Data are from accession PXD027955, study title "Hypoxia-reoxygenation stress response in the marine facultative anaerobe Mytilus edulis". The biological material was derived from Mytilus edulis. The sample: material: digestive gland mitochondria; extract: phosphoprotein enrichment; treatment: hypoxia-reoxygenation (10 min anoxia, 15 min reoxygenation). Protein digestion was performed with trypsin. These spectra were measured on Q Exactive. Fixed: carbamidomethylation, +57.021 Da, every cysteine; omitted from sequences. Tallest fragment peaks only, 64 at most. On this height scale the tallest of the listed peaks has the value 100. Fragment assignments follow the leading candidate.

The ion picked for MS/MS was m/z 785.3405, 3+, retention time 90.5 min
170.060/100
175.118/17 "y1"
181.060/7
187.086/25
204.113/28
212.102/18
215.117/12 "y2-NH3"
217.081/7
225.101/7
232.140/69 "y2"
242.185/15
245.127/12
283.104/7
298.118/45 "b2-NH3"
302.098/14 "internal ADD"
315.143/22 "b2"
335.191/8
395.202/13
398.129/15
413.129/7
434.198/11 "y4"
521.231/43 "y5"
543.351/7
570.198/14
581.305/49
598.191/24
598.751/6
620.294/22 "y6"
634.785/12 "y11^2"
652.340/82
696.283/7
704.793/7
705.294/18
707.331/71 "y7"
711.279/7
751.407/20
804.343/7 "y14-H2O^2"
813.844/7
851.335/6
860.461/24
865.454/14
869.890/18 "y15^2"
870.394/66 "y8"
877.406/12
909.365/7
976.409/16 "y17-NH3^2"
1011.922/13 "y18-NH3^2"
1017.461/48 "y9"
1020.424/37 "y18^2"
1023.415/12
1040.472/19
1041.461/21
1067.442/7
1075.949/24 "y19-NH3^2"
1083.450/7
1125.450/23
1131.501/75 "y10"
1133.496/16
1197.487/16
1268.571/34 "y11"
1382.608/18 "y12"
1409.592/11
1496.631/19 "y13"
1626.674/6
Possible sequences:
* WQADDLENNHNFYSVSSDGR, very high, 99%
Modifications: none; Elemental formula: C100H140N30O37; Intensity explained: 50%; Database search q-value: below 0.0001; Source protein: DNAI1 (MEDL_55957, A0A8S3UJ48); Position in protein: 450-469; Precursor neutral mass: 2353.000 Da; Order not shown by the fragments: W1-Q2, A3-D5, L6-E7, S17-D18